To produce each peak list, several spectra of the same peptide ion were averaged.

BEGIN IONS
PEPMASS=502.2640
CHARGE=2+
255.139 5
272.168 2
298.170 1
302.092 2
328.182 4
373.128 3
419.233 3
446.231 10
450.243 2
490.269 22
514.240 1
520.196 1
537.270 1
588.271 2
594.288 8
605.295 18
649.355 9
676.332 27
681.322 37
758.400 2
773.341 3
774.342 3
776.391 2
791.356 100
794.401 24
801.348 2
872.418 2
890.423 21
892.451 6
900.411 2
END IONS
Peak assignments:
272.168: y2 +PR
419.233: y3 +F
490.269: y4 +A
605.295: y5 +D
676.332: y6 +A
791.356: y7 +D
890.423: y8 +V
328.182: b3 +LVD
514.240: b5 +AD
255.139: y2-NH3
588.271: y5-NH3
773.341: y7-H2O
872.418: y8-H2O
302.092: int DAD
373.128: int DADA
Top candidate: LVDADAFPR - 99%
Formula: C45H70N12O14; Theoretical neutral mass: 1002.5134 Da; Matched intensity: 66%; Order not fixed by the main ion series: P8-R9

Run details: The sample was obtained from Zea mays. The fragmentation method was CID.